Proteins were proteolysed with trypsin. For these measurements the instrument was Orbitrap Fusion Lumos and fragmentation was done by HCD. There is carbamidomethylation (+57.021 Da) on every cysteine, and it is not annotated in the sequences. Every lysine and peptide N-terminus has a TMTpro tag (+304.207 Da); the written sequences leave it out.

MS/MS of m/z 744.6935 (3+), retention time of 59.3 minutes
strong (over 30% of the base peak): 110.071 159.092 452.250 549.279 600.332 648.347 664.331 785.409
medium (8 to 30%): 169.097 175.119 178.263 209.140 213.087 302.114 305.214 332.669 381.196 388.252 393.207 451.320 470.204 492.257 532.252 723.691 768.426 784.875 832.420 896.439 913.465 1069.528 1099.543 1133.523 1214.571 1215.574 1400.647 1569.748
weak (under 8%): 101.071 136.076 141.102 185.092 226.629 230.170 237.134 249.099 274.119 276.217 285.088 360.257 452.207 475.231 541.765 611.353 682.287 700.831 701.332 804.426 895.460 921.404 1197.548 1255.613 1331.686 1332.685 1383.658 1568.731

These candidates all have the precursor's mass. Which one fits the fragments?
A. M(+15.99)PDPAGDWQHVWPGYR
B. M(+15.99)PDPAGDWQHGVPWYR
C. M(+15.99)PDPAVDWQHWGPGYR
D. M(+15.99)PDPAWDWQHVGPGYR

The answer is D, M(+15.99)PDPAWDWQHVGPGYR. How many b and y ions match? 9 for A, 8 for B, 10 for C and 17 for D.

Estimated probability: 0.99
Explained peaks: {"y5": 549.279, "imm(W)": 159.092, "y7": 785.409, "b3-CH4SO": 600.332, "y6": 648.347, "b1": 452.250, "b3": 664.331, "imm(H)": 110.071, "b5-CH4SO": 768.426, "y9": 1099.543, "b5": 832.420, "y8": 913.465, "y10 iso1": 1215.574, "y10": 1214.571, "int DPAW": 470.204, "y4": 492.257, "int PD": 213.087, "y1": 175.119, "b7-CH4SO": 1069.528, "b7": 1133.523, "y13++": 784.875, "y7++": 393.207, "y5-NH3": 532.252, "y8-NH3": 896.439, "y11": 1400.647, "int WD": 302.114, "cleaved tag": 305.214, "int PA": 169.097, "int HV-CO": 209.140, "b9-CH4SO": 1383.658, "int WQH": 452.207, "y13": 1568.731, "int HV": 237.134, "y4-NH3": 475.231, "int PA-CO": 141.102, "y11++ iso1": 701.332, "int PDPAWD": 682.287, "int WD-CO": 274.119, "a5": 804.426, "b8-CH4SO": 1255.613, "int PD-CO": 185.092, "y10-NH3": 1197.548, "imm(Q)": 101.071, "y11++": 700.831, "y9-NH3++": 541.765, "imm(Y)": 136.076}